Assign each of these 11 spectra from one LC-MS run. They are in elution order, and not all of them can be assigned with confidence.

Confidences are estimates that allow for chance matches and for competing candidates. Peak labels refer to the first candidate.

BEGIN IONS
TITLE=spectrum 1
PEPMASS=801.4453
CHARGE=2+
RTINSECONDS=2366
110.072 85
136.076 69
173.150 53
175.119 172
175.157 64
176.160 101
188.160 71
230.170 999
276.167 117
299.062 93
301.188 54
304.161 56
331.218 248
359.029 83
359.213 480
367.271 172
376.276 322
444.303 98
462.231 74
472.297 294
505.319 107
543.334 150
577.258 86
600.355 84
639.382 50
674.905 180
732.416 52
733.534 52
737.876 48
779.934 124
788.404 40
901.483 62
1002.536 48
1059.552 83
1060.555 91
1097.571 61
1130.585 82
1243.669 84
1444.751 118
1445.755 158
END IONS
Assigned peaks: 230.17 (cleaved tag); 331.22 (a1); 359.21 (b1); 376.28 (y1); 444.30 (a2); 472.30 (b2); 505.32 (y2); 543.33 (b3); 600.36 (b4); 788.40 (y5); 901.48 (y6); 1002.54 (y7); 1059.55 (y8); 1060.56 (y8+i); 1097.57 (b9); 1130.59 (y9); 1243.67 (y10)
Candidate: (tmt)-ELAGTLD(-h2o)GEEK(tmt) 0.75; (tmt)-ELAGTLDGE(-h2o)EK(tmt) 0.10
These differ only in where the modification sits.
Source protein: Pre-B-cell leukemia transcription factor-interacting protein 1 (Pbxip1, Q3TVI8); Taxon: Mus musculus; Observed mass: 1600.876 Da

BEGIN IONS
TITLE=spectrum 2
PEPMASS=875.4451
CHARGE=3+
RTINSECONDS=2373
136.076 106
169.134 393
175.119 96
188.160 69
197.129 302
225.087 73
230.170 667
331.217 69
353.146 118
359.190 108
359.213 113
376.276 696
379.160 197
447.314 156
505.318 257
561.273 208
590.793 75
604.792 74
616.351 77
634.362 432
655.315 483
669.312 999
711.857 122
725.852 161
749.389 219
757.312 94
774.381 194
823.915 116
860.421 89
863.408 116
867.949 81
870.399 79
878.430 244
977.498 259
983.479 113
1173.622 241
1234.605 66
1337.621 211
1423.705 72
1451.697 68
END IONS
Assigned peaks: 136.08 (imm(Y)); 169.13 (int(PV-CO)); 197.13 (int(PV)); 230.17 (cleaved tag); 331.22 (a1); 359.19 (b4^2); 359.21 (b1); 376.28 (y1); 505.32 (y2); 561.27 (b3); 604.79 (b9^2); 616.35 (y3-H2O); 634.36 (y3); 669.31 (b10^2); 725.85 (b11^2); 749.39 (y4); 774.38 (b12^2); 823.92 (b13^2); 860.42 (y5-H2O); 863.41 (b5-NH3); 878.43 (y5); 977.50 (b6); 1173.62 (y8); 1337.62 (b10)
Candidate: (tmt)-ESDRYPSGSEIPVVEDEEK(tmt) isolated at M+1 0.99
Source protein: Supervillin (Svil, Q8K4L3); Taxon: Mus musculus; Observed mass: 2623.313 Da (M+1 peak)

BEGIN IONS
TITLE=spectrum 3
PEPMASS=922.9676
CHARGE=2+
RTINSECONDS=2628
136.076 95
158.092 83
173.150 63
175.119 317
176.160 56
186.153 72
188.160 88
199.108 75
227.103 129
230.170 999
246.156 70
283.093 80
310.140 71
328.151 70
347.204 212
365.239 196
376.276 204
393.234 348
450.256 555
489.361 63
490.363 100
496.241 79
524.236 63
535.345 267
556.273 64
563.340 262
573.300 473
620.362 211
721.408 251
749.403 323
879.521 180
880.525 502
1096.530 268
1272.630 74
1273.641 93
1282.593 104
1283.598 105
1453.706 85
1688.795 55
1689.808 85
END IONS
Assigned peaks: 136.08 (imm(Y)); 158.09 (y1-NH3); 175.12 (y1); 199.11 (int(EP-CO)); 227.10 (int(EP)); 230.17 (cleaved tag); 246.16 (y2); 310.14 (int(PET-H2O)); 328.15 (int(PET)); 347.20 (y3); 365.24 (a1); 393.23 (b1); 450.26 (b2); 524.24 (int(PLD(-h2o)SE)); 535.35 (a3); 556.27 (y5-NH3); 563.34 (b3); 573.30 (y5); 620.36 (b4); 721.41 (a5); 749.40 (b5); 1096.53 (y10); 1272.63 (b10); 1273.64 (b10+i); 1282.59 (y12); 1283.60 (y12+i)
Candidate: (tmt)-YGIGEPLD(-h2o)SEPETAR 0.60; (tmt)-YGIGEPLDS(-h2o)EPETAR 0.15; (tmt)-YGIGEPLDSE(-h2o)PETAR 0.10
These differ only in where the modification sits.
Source protein: Titin (Ttn, A2ASS6); Taxon: Mus musculus; Observed mass: 1843.921 Da

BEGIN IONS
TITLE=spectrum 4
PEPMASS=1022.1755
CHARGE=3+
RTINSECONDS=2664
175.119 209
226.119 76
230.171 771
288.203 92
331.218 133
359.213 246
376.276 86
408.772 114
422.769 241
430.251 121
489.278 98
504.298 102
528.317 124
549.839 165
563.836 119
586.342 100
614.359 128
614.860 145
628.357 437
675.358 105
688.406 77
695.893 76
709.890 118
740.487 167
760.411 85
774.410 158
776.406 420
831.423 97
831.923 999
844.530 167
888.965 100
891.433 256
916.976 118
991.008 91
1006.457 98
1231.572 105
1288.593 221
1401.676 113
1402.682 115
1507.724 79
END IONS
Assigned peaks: 175.12 (y1); 226.12 (int(PQ)); 230.17 (cleaved tag); 288.20 (y2); 331.22 (a1); 359.21 (b1); 422.77 (b4^2); 430.25 (b2); 489.28 (y4); 528.32 (b7^2); 563.84 (b8^2); 628.36 (b9^2); 675.36 (y5); 709.89 (b10^2); 774.41 (b11^2); 776.41 (y6); 831.92 (b12^2); 844.53 (b4); 891.43 (y7); 916.98 (b14^2); 1006.46 (y8); 1231.57 (y10); 1288.59 (y11); 1401.68 (y12); 1402.68 (y12+i)
Candidate: (tmt)-EAGK(tmt)PGGAEYEDIGPQDDTWSNLR isolated at M+1 0.99
Source protein: Immunoglobulin-like and fibronectin type III domain-containing protein 1 (Igfn1, Q3KNY0); Taxon: Mus musculus; Observed mass: 3063.505 Da (M+1 peak)

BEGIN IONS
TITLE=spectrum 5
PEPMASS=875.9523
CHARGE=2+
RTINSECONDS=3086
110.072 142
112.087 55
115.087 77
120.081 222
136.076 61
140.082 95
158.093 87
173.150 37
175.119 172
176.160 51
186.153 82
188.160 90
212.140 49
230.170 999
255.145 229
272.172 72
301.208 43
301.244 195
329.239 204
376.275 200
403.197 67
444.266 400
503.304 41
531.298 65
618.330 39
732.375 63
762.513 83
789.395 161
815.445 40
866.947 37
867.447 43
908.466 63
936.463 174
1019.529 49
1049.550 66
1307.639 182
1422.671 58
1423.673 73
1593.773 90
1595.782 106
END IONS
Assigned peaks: 112.09 (imm(R-NH3)); 120.08 (imm(F)); 136.08 (imm(Y)); 158.09 (y1-NH3); 175.12 (y1); 230.17 (cleaved tag); 255.15 (y2-NH3); 272.17 (y2); 301.24 (a1); 329.24 (b1); 444.27 (b2); 503.30 (a3); 531.30 (b3); 618.33 (b4); 732.38 (b5); 789.40 (b6); 815.45 (y7); 866.95 (p-H2O^2); 867.45 (p-NH3^2); 908.47 (a7); 936.46 (b7); 1019.53 (y9); 1049.55 (b8); 1307.64 (y12); 1422.67 (y13); 1423.67 (y13+i)
Candidate: (tmt)-VDSSNGFLID(-h2o)GYPR 0.85
Source protein: Adenylate kinase isoenzyme 1 (Ak1, Q9R0Y5); Taxon: Mus musculus; Observed mass: 1749.890 Da

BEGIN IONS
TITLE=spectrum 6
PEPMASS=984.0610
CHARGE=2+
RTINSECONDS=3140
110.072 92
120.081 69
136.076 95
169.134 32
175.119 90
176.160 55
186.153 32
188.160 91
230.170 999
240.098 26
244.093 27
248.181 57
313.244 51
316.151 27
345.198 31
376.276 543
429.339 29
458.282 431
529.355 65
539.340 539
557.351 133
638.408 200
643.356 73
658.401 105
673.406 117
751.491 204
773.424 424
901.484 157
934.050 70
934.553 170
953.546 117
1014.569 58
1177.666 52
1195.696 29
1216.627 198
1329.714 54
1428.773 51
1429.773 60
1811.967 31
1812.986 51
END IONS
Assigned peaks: 136.08 (imm(Y)); 230.17 (cleaved tag); 244.09 (int(DQ)); 316.15 (int(VTD)); 376.28 (y1); 458.28 (b1); 529.36 (a2); 539.34 (y2); 557.35 (b2); 638.41 (y3); 658.40 (b3); 751.49 (y4); 773.42 (b4); 901.48 (b5); 953.55 (y6); 1014.57 (b6); 1177.67 (y8-NH3); 1216.63 (b8); 1329.71 (b9); 1428.77 (b10); 1429.77 (b10+i)
Candidate: (tmt)-K(succ)VTDQISDIVYK(tmt) 0.90
Source protein: Nebulin (Neb, A0A571BF58); Taxon: Mus musculus; Observed mass: 1966.107 Da

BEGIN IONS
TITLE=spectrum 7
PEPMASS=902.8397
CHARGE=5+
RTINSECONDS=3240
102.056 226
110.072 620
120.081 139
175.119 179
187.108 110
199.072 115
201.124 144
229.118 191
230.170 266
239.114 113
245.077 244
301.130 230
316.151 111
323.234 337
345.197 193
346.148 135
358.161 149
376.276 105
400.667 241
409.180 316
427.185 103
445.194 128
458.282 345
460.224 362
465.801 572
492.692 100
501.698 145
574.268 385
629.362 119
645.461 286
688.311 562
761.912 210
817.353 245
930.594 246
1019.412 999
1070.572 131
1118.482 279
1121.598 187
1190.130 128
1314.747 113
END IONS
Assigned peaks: 102.06 (imm(E)); 110.07 (imm(H)); 120.08 (imm(F)); 175.12 (y1); 201.12 (int(SL)); 229.12 (int(VE)); 230.17 (cleaved tag); 239.11 (int(HT)); 245.08 (int(DE)); 301.13 (int(YH)); 316.15 (int(VES)); 323.23 (y3^2); 345.20 (b1); 358.16 (int(LDE)); 445.19 (int(ESLD)); 460.22 (b2); 465.80 (y6^2); 574.27 (b3); 645.46 (y3); 688.31 (b4); 817.35 (b5); 930.59 (y6); 1019.41 (b7); 1118.48 (b8)
Candidate: (tmt)-DDNNESDVVESLDEIYHTGTFAQIHEM(ox)QDLGDK(tmt)LR isolated at M+2 0.80
Observed mass: 4509.162 Da (M+2 peak)

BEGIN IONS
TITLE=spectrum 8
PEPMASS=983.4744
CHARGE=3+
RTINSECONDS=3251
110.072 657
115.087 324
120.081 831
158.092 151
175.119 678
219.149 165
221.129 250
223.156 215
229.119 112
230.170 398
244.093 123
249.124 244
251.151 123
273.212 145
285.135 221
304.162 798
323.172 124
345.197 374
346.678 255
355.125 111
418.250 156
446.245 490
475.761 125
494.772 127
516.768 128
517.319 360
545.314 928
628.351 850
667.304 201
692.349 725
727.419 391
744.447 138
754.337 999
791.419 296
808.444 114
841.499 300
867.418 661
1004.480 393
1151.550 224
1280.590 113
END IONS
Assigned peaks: 110.07 (imm(H)); 120.08 (imm(F)); 158.09 (y1-NH3); 175.12 (y1); 221.13 (int(TF-CO)); 223.16 (int(HI-CO)); 229.12 (int(VE)); 230.17 (cleaved tag); 249.12 (int(TF)); 251.15 (int(HI)); 285.14 (int(FH)); 304.16 (y2); 345.20 (b1); 418.25 (a2); 446.25 (b2); 517.32 (a3); 545.31 (b3); 628.35 (b4-CH4SO); 667.30 (y5); 692.35 (b4); 727.42 (b5-CH4SO); 754.34 (y6); 791.42 (b5); 867.42 (y7); 1004.48 (y8); 1151.55 (y9); 1280.59 (y10)
Candidate: (tmt)-DTVM(ox)VRTFVEDQ(deam)EFHISSFEER isolated at M+1 0.65; (tmt)-DTVM(ox)VRTFVEDQEFHISSFEER isolated at M+2 0.20
The 1 Da shift has two readings: isotope or deamidation.
Source protein: Titin (Ttn, A2ASS6); Taxon: Mus musculus; Observed mass: 2947.401 Da (M+1 peak)

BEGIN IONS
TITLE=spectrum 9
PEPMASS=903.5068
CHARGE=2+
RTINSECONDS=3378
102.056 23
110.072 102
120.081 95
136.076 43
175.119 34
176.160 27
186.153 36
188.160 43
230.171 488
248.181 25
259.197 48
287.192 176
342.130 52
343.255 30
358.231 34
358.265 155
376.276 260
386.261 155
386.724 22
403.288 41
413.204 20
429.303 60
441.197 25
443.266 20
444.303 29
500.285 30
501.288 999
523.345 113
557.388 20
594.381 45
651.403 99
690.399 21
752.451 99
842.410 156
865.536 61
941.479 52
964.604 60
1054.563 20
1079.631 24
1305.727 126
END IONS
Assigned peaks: no ion series assigned
Candidate: none found
Observed mass: 1804.999 Da

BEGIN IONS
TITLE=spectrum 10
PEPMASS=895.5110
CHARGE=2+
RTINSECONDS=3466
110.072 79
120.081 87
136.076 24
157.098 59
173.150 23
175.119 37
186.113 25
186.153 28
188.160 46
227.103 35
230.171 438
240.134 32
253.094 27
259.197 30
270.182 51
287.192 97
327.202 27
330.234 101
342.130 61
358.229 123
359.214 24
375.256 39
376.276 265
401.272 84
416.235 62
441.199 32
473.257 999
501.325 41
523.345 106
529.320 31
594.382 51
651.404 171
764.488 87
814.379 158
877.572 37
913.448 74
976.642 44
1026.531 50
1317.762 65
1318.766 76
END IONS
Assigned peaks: 120.08 (imm(F)); 227.10 (int(PE)); 230.17 (cleaved tag); 259.20 (a1); 287.19 (b1); 330.23 (a2); 342.13 (int(DPE)); 358.23 (b2); 376.28 (y1); 441.20 (int(PEDV)); 473.26 (b3); 523.35 (y2); 594.38 (y3); 651.40 (y4); 764.49 (y5); 814.38 (b6); 877.57 (y6); 913.45 (b7); 976.64 (y7); 1026.53 (b8); 1317.76 (y10); 1318.77 (y10+i)
Candidate: (tmt)-GADPEDVILGAFK(tmt) 0.75
Observed mass: 1789.007 Da

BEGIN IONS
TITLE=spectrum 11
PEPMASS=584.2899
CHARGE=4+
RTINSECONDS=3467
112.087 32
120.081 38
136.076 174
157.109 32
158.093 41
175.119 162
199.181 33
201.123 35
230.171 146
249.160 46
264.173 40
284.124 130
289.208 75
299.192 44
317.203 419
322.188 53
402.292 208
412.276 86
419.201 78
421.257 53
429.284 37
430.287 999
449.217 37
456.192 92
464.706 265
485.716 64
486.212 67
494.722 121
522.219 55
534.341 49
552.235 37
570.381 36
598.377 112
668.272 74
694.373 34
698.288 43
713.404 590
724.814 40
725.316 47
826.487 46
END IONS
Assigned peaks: 112.09 (imm(R-NH3)); 120.08 (imm(F)); 136.08 (imm(Y)); 157.11 (y1-H2O); 158.09 (y1-NH3); 175.12 (y1); 230.17 (cleaved tag); 284.12 (int(PAD)); 289.21 (a1); 317.20 (b1); 322.19 (y2); 402.29 (a2); 412.28 (b2-H2O); 421.26 (y3); 430.29 (b2); 534.34 (y4); 552.24 (y8^2); 570.38 (a4); 598.38 (b4); 694.37 (y5); 698.29 (y10^2); 713.40 (b5); 826.49 (b6)
Candidate: (tmt)-SLPADILYEDQQC(cam)LVFR and a calcium ion in place of two protons (+37.947 Da), position not fixed by the fragments 0.90
Source protein: Adenosine 5'-monophosphoramidase HINT2 (Hint2, Q9D0S9); Taxon: Mus musculus; Observed mass: 2333.130 Da

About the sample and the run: Source species: Mus musculus. Enzyme used for proteolysis: trypsin. Tandem mass spectra were obtained on Q Exactive by means of HCD fragmentation.